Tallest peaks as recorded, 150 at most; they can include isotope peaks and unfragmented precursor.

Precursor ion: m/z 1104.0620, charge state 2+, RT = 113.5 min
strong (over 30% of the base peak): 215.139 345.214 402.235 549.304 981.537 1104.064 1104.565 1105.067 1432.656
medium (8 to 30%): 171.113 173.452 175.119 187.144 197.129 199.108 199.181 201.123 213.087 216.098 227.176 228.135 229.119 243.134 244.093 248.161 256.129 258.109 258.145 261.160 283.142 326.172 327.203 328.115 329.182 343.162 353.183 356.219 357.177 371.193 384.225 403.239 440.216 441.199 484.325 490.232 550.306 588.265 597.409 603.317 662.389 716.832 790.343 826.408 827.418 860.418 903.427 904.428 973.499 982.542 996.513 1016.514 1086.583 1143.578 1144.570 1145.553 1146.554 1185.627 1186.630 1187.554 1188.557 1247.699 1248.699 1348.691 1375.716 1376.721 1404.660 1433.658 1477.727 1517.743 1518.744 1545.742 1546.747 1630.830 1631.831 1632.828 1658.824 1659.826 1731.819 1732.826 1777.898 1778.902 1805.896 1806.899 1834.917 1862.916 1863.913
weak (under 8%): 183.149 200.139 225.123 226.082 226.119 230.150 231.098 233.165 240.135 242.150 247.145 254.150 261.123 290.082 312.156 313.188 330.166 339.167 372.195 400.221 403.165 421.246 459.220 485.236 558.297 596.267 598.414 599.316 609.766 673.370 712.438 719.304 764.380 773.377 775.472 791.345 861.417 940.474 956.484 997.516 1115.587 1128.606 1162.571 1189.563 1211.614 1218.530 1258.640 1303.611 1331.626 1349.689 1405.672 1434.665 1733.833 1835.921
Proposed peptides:
* TLNPERDGLFC(cam)EIIFGPTK, 0.99
Chemical formula: C99H155N25O30S
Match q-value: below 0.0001
Source protein: DNA-directed RNA polymerase subunit beta' (rpoC, Q8RHI7)
Protein positions: 37-55
Taxon: Fusobacterium nucleatum
Observed mass: 2206.109 Da
Residues the ladder does not order: T1-L2, P4-D7, G8-L9, T18-K19
Peak labels:
y2: 248.161
y3: 345.214
y4: 402.235
y5: 549.304
y6: 662.389
y7: 775.472
y10: 1211.614
b2: 215.139
b3: 329.182
b7: 826.408
b9: 996.513
b10: 1143.578
b11: 1303.611
b12: 1432.656
b12++: 716.832
b13: 1545.742
b13++: 773.377
b14: 1658.824
b15: 1805.896
b16: 1862.916
y2-H2O: 230.150
y3-H2O: 327.203
y4-H2O: 384.225
b2-H2O: 197.129
b3-NH3: 312.156
a2: 187.144
a10: 1115.587
a12: 1404.660
a13: 1517.743
a14: 1630.830
a15: 1777.898
a16: 1834.917
p++: 1104.064
GPT internal: 256.129
EII internal: 356.219
C(cam)EI internal: 403.165
y4 iso1: 403.239
y5 iso1: 550.306
b7 iso1: 827.418
b9 iso1: 997.516
p++ iso1: 1104.565
p++ iso2: 1105.067
a12 iso1: 1405.672
b12 iso1: 1433.658
b12 iso2: 1434.665
a13 iso1: 1518.744
b13 iso1: 1546.747
a14 iso1: 1631.831
a14 iso2: 1632.828
b14 iso1: 1659.826
a15 iso1: 1778.902
b15 iso1: 1806.899
a16 iso1: 1835.921
b16 iso1: 1863.913

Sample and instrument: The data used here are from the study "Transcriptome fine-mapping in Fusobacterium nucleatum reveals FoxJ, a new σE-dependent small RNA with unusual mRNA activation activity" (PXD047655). Sample origin: Fusobacterium nucleatum subsp. nucleatum ATCC 23726. Experimental condition: strain: ATCC 23726; material: cells; genome: NZ_CP028109.1. Protease for the digest: trypsin. Instrument and fragmentation method: Orbitrap Fusion, HCD.